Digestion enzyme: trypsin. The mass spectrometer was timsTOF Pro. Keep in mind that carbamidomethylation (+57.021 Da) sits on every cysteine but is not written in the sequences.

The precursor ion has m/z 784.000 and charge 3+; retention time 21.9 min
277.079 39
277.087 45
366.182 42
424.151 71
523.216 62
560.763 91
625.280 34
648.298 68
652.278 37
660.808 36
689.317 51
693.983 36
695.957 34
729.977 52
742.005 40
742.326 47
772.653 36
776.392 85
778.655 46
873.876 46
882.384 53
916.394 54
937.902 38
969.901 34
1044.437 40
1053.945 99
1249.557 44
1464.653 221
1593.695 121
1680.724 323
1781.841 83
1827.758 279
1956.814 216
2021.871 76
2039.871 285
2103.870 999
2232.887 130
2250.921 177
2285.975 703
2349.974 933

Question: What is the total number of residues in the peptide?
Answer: A total of 20 residues.

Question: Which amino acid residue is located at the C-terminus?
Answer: Arginine (R).

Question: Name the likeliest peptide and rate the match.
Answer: VM(+15.99)FEM(+15.99)SESGAETQDKTQDER, confident, 99%

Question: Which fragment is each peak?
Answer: internal EM(+15.99) (277.087) | a3 (366.182) | internal M(+15.99)FE (424.151) | b4 (523.216) | y9++ (560.763) | y10++ (625.280) | y5 (648.298) | y11++ (660.808) | y12++ (689.317) | y6 (776.392) | y17-H2O++ (969.901) | y10 (1249.557) | y13 (1464.653) | y14 (1593.695) | y15 (1680.724) | y16 (1827.758) | y17 (1956.814) | y18-CH4SO (2039.871) | y18 (2103.870) | y19-H2O (2232.887) | y19 (2250.921) | precursor (2349.974)

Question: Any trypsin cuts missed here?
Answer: 1: after K15.